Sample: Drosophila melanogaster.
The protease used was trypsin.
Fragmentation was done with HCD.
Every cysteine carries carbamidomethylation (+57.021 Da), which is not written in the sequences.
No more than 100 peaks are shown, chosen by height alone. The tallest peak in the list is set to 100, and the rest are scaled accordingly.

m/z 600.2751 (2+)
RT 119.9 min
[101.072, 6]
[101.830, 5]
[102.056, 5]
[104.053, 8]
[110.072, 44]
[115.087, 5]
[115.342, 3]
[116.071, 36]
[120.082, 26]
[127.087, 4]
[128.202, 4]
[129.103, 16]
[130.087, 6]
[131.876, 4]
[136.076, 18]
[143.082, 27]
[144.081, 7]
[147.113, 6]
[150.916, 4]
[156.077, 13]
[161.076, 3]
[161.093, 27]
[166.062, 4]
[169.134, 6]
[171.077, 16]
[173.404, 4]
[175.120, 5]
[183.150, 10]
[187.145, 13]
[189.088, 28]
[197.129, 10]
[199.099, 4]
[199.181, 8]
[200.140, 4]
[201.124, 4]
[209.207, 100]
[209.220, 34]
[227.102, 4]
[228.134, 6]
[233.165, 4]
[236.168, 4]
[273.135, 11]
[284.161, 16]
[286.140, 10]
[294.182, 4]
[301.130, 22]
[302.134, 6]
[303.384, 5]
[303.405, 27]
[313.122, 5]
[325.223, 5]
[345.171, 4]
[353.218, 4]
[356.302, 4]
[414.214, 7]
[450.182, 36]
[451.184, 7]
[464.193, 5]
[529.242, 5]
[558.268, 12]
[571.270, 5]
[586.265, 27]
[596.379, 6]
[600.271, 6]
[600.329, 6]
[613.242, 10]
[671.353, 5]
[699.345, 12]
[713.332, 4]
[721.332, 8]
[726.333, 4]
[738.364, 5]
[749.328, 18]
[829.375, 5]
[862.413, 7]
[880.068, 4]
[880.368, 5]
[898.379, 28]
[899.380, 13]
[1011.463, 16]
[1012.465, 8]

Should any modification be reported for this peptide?
Negative.

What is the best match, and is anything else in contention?
STLGDLYHYM 99%

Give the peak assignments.
313.122 -> y2, 450.182 -> y3, 613.242 -> y4, 726.333 -> y5, 898.379 -> y7, 1011.463 -> y8, 189.088 -> b2, 880.368 -> y7-H2O, 171.077 -> b2-H2O, 284.161 -> b3-H2O, 161.093 -> a2, 600.271 -> prec 2+, 286.140 -> internal LGD, 414.214 -> internal LYH, 464.193 -> internal YHY, 529.242 -> internal DLYH, 104.053 -> immonium M, 110.072 -> immonium H, 136.076 -> immonium Y, 451.184 -> y3 13C, 899.380 -> y7 13C, 1012.465 -> y8 13C

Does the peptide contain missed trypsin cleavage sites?
Missed sites: 0.

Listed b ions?
b2.